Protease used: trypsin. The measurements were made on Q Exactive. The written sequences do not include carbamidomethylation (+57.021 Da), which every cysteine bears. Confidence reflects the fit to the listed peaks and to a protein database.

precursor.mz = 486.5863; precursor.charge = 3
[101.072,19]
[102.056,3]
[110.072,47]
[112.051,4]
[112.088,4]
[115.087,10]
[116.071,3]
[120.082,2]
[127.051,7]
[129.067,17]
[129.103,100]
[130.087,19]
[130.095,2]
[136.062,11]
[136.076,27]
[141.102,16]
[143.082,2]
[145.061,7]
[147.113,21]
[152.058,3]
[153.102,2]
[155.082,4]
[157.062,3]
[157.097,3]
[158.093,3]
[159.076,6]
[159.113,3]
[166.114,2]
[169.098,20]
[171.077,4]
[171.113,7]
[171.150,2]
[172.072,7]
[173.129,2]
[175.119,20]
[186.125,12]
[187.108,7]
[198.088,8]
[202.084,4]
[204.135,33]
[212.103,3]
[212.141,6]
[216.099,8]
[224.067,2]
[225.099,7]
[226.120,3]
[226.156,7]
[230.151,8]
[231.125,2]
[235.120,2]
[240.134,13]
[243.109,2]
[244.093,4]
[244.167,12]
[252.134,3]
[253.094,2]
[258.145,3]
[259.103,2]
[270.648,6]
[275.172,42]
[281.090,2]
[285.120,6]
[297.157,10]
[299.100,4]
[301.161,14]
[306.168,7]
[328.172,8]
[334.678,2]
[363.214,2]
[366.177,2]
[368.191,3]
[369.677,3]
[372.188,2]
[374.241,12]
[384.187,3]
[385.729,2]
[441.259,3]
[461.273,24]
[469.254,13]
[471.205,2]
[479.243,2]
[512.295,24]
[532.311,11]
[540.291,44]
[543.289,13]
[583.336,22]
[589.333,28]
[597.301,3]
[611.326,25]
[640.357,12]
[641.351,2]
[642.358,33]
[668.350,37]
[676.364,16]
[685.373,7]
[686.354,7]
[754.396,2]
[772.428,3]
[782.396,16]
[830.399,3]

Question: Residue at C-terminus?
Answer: Lysine, written K.

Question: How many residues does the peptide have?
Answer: The peptide is 17 residues long.

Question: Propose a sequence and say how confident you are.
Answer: {"GSRPAAAGNSGASVAGK": "99%"}

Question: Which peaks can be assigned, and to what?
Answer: 112.088 is imm(R-NH3) | 127.051 is b2-H2O | 129.103 is y1-H2O | 130.087 is y1-NH3 | 145.061 is b2 | 147.113 is y1 | 186.125 is y2-H2O | 187.108 is y2-NH3 | 198.088 is internal SGA-H2O | 204.135 is y2 | 216.099 is internal SGA | 240.134 is internal PAA | 243.109 is internal AGN | 258.145 is y3-NH3 | 259.103 is internal GNS | 270.648 is b6++ | 275.172 is y3 | 301.161 is b3 | 306.168 is b7++ | 334.678 is b8++ | 368.191 is internal PAAAG | 374.241 is y4 | 441.259 is a5 | 461.273 is y5 | 469.254 is b5 | 512.295 is a6 | 532.311 is y6 | 540.291 is b6 | 583.336 is a7 | 589.333 is y7 | 611.326 is b7 | 640.357 is a8 | 668.350 is b8 | 676.364 is y8 | 754.396 is a9 | 782.396 is b9 | 830.399 is y10-NH3